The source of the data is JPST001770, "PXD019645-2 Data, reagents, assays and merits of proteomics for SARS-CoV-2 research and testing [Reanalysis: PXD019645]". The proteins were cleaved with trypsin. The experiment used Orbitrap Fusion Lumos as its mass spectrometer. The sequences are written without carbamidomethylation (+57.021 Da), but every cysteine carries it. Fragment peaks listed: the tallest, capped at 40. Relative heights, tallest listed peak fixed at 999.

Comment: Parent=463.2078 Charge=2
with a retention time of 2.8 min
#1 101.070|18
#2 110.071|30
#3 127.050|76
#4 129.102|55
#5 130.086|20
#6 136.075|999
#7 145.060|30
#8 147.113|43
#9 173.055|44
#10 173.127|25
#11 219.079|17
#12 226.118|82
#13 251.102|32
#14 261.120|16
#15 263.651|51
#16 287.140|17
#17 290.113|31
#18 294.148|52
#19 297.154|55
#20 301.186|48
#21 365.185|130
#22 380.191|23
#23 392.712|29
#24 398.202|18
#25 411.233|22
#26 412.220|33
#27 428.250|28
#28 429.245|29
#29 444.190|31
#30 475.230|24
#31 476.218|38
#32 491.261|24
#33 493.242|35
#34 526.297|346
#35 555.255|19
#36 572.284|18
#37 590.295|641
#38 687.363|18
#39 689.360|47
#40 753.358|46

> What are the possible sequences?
{"GDYPQAM(ox)K": "high, 99%"}

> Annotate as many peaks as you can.
mz,ion
136.075,imm Y
590.295,y5
526.297,y5-CH4SO
365.185,y3
226.118,int. PQ
129.102,y1-H2O
297.154,int. PQA
294.148,y2
301.186,y3-CH4SO
689.360,y6-CH4SO
753.358,y6
173.055,b2
147.113,y1
476.218,y4-NH3
493.242,y4
444.190,int. PQAM(ox)
145.060,a2
429.245,y4-CH4SO
475.230,y4-H2O
130.086,y1-NH3
101.070,imm Q
219.079,int. AM(ox)
287.140,y5-NH3^2
261.120,int. YP

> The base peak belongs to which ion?
m/z 136.075 corresponds to imm Y, i.e. the immonium ion of tyrosine.

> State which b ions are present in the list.
b2.

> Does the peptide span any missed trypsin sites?
No, none.

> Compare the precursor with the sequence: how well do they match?
The computed m/z is 463.2078; the error is therefore -0.1 ppm.